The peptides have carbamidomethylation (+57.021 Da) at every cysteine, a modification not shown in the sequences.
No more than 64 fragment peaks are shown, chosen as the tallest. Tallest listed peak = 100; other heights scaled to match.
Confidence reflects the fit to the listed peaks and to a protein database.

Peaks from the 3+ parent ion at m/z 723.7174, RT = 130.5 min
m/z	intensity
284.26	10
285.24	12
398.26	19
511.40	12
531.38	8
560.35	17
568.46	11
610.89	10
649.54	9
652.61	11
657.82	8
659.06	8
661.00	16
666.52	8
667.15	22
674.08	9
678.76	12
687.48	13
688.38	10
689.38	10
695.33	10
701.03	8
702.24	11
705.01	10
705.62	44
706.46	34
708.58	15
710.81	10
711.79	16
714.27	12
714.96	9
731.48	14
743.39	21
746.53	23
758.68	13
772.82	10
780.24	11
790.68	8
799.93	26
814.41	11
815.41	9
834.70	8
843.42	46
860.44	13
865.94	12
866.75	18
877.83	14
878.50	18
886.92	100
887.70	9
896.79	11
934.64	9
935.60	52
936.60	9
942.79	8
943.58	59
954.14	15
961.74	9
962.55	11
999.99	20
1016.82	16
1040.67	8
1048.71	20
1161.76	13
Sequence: GLLLSSIESNDPVLYFEHK(+8) (0.99)
Chemical formula: C93[13C]6H153N21[15N]2O31; Calculated mass: 2168.1245 Da; Mass error: +2.7 ppm; Matched intensity: 32%; Bond coverage: 10 of 18; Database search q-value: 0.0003; Observed mass: 2168.130 Da; Order not fixed by the main ion series: G1-L2, S9-D11, P12-L14, F16-K19
Assigned peaks:
568.46	y4
731.48	y5
1040.67	y8
678.76	y11²⁺
743.39	y12²⁺
799.93	y13²⁺
843.42	y14²⁺
886.92	y15²⁺
999.99	y17²⁺
284.26	b3
790.68	y13-H2O²⁺
943.58	y7 or y16²⁺

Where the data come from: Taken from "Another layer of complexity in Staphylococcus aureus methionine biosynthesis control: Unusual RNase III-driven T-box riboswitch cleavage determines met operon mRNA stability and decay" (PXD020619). Sampled organism(s): Staphylococcus aureus subsp. aureus str. Newman. The protease used was trypsin. Fragment ions were generated by CID. MS2 resolution: low (0.5 m/z tolerance).